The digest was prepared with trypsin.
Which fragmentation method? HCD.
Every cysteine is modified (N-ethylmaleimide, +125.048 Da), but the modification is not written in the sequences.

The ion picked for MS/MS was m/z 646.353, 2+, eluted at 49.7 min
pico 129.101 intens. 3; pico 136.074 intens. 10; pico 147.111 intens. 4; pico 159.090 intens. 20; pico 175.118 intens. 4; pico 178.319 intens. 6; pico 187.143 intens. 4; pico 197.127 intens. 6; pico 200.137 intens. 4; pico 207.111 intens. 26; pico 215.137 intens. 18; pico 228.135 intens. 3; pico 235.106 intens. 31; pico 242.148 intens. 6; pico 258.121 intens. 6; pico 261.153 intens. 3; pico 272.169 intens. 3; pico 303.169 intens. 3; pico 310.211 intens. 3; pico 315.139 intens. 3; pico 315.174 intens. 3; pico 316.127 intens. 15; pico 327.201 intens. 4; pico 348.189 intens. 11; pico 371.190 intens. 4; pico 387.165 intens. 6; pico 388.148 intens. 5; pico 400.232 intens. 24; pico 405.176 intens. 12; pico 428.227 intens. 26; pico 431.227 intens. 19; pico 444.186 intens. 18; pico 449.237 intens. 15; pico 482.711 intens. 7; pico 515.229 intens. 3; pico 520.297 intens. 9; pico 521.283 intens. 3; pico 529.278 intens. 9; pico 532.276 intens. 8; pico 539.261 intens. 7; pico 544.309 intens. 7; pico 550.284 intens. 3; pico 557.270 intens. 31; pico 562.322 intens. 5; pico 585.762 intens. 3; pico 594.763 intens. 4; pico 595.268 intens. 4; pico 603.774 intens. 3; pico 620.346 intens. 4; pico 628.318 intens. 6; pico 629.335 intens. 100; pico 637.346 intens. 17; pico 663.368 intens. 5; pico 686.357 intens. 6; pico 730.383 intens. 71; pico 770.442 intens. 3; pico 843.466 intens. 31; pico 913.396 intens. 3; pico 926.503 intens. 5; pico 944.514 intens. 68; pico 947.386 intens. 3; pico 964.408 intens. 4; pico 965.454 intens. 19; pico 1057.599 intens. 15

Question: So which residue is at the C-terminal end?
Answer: Residue: arginine (R).

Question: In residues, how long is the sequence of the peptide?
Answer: Peptide length = 12 residues.

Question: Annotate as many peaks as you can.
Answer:
mz,ion
175.118,y1+ +R
532.276,y5+
629.335,y6+ +P
315.174,y6++
730.383,y7+ +T
843.466,y8+ +L
944.514,y9+ +T
1057.599,y10+ +I
235.106,b2+ +AY
348.189,b3+ +I
449.237,b4+ +T
562.322,b5+ +L
663.368,b6+ +T
926.503,y9-H2O+
520.297,y10-H2O++
431.227,b4-H2O+
544.309,b5-H2O+
207.111,a2+
637.346,parent-H2O++
187.143,IT-CO internal
197.127,IT-H2O internal
215.137,IT internal
136.074,immonium Y

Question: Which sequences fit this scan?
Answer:
1) AYITLTPAAQSR | 99%

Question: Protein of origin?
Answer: Phenylacetyl-CoA ligase (AAT19DRAFT_13700, A0A2T0ACC6, Rhodotorula toruloides), residues 520 to 531 (other genes whose proteins hold it: 3).

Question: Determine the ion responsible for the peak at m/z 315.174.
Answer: The peak at m/z 315.174 is y6++: the last 6 residues (PAAQSR), charge 2+.

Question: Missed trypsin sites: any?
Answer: Count: 0.

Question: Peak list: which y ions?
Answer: y1, y5, y6, y7, y8, y9 and y10.